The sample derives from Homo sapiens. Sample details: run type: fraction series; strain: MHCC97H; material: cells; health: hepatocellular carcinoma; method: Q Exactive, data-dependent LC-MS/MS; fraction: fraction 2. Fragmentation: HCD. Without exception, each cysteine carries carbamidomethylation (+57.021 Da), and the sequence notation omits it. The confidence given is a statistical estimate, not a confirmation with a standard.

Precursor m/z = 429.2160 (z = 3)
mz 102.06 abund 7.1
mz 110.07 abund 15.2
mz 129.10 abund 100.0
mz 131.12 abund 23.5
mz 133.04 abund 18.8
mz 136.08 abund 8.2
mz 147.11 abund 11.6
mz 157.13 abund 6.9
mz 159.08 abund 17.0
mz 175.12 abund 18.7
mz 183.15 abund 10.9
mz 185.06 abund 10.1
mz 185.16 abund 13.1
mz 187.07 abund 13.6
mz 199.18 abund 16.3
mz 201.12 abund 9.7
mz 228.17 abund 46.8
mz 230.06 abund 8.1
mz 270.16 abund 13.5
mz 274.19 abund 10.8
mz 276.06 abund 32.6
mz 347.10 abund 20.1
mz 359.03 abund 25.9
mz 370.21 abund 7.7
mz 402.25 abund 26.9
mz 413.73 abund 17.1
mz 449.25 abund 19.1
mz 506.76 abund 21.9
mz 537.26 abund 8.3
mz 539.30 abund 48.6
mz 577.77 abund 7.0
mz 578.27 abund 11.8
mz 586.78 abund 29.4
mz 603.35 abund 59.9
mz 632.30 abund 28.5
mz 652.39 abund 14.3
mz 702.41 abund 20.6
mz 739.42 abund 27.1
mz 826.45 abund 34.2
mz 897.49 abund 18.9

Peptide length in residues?
A total of 11 residues.

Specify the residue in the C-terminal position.
R = arginine.

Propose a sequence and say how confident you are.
{"ICDASSLHQVR": "99%"}

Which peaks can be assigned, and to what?
  110.07 Imm-H
  133.04 Imm-C(cam)
  175.12 y1
  270.16 y4^2
  274.19 y2
  347.10 CDA internal
  370.21 y6^2
  402.25 y3
  413.73 y7^2
  449.25 y8^2
  506.76 y9^2
  539.30 y4
  577.77 y10-H2O^2
  578.27 y10-NH3^2
  586.78 y10^2
  652.39 y5
  739.42 y6
  826.45 y7
  897.49 y8

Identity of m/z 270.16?
Ion: y4^2. m/z: 270.16. Corresponds to the last 4 residues (HQVR), charge 2+.

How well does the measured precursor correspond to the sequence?
That is an error of +1.3 ppm, since the calculated m/z is 429.2154.

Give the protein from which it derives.
Translational activator of cytochrome c oxidase 1 (TACO1, Q9BSH4), residues 233 to 243.

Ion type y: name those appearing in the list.
y1, y2, y3, y4, y5, y6, y7, y8, y9 and y10.